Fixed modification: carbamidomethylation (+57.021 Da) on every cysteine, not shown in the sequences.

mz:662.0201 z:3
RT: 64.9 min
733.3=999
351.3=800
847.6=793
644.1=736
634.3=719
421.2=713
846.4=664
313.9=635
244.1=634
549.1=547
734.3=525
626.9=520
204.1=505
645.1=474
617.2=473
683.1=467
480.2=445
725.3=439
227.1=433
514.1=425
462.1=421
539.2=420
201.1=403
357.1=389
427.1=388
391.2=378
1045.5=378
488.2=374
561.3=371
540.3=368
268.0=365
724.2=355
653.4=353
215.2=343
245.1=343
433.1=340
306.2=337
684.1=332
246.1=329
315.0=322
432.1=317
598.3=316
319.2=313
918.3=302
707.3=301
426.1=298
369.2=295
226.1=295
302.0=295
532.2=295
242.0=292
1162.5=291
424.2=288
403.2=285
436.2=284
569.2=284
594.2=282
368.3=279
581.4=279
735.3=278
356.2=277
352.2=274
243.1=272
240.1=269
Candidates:
* ANPGLSAIITEAIGDEWVK (confidence 0.90)
Mods: none; Chemical formula: C89H142N22O29; Calculated monoisotopic mass: 1983.0313 Da; Precursor mass error: +3.6 ppm; Explained intensity: 14%; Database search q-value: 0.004; From protein: Glycogen phosphorylase (glgP, P39123); Organism: Bacillus subtilis; Order not fixed by the main ion series: A1-I8, I9-A12, G14-D15, W17-K19
Identified fragments: 432.1 -> y3, 436.2 -> b5-NH3, 561.3 -> y4, 594.2 -> b7-NH3, 724.2 -> b8, 733.3 -> y6, 734.3 -> y6 13C, 846.4 -> y7

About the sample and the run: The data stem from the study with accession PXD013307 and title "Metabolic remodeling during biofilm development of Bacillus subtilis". The sample material stems from Bacillus subtilis subsp. subtilis NCIB 3610 = ATCC 6051 = DSM 10. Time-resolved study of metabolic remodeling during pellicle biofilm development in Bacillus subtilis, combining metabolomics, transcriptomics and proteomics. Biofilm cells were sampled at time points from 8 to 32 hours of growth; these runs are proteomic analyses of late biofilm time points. The sample: strain: NCIB 3610; material: pellicle biofilm cells; time: 32 h. Protein cleavage by trypsin. Fragmented by HCD. Fragment m/z values are accurate only to about 0.5.